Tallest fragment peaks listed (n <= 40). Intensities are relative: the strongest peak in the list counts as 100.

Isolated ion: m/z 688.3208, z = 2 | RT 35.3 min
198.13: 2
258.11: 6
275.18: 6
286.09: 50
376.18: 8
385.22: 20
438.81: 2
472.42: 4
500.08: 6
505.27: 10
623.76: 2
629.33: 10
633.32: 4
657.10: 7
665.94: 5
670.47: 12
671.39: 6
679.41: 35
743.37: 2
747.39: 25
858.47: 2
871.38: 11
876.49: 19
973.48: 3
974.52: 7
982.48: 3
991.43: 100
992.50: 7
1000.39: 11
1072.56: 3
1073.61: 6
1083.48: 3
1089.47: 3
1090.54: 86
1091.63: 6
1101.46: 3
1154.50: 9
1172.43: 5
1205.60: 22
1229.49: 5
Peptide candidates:
1) (cam)-IDVDENQETAGK | fairly high, 85%
Matched intensity: 89% | Cleavages seen: 11 of 11 | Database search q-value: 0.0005 | Organism: Bacillus subtilis | Residues the ladder does not order: none
Identified fragments: 275.18 [y3+], 286.09 [b2+], 376.18 [y4+], 385.22 [b3+], 438.81 [y8++], 505.27 [y5+], 629.33 [b5+], 633.32 [y6+], 679.41 [parent-H2O++], 743.37 [b6+], 747.39 [y7+], 858.47 [y8-H2O+], 871.38 [b7+], 876.49 [y8+], 973.48 [y9-H2O+], 974.52 [y9-NH3+], 982.48 [b8-H2O+], 991.43 [y9+], 992.50 [y9+ isotope], 1000.39 [b8+], 1072.56 [y10-H2O+], 1083.48 [b9-H2O+], 1090.54 [y10+], 1091.63 [y10+ isotope], 1101.46 [b9+], 1154.50 [b10-H2O+], 1172.43 [b10+], 1205.60 [y11+], 1229.49 [b11+]

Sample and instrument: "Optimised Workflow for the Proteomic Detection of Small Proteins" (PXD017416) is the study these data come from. Organism: Bacillus subtilis subsp. subtilis str. 168. Sample conditions: strain: 168 trp+; material: cells; extract: trypsin digest; method: LTQ Orbitrap Elite, CID. The proteins were cleaved with trypsin. Fragment ions were generated by CID. The fragment scans are low resolution (about ±0.5 m/z).